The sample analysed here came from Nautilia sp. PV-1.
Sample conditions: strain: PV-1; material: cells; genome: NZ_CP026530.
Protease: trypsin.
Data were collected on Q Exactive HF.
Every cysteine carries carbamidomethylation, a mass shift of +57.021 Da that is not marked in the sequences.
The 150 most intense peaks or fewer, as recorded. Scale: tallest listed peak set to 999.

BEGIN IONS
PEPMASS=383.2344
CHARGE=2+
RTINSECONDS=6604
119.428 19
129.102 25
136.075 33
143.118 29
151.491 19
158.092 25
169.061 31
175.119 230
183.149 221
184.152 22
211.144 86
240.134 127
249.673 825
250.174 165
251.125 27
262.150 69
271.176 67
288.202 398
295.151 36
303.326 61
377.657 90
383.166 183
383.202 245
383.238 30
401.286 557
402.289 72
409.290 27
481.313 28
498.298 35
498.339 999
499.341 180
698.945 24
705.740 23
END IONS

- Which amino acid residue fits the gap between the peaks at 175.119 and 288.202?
  Measured gap 113.083 versus residue mass 113.084: a match to leucine or isoleucine (L/I).

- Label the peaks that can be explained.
  158.092 y1-NH3+, 169.061 b2+, 175.119 y1+, 183.149 int. PL-CO, 184.152 int. PL-CO iso1, 211.144 int. PL, 240.134 a3+, 249.673 y4++, 250.174 y4++ iso1, 271.176 y2-NH3+, 288.202 y2+, 401.286 y3+, 402.289 y3+ iso1, 481.313 y4-NH3+, 498.339 y4+, 499.341 y4+ iso1

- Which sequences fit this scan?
  [-17.0265]-QGVPLLR
Match probability: 0.99

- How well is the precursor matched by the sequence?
  Expected m/z 383.2345; deviation -0.3 ppm.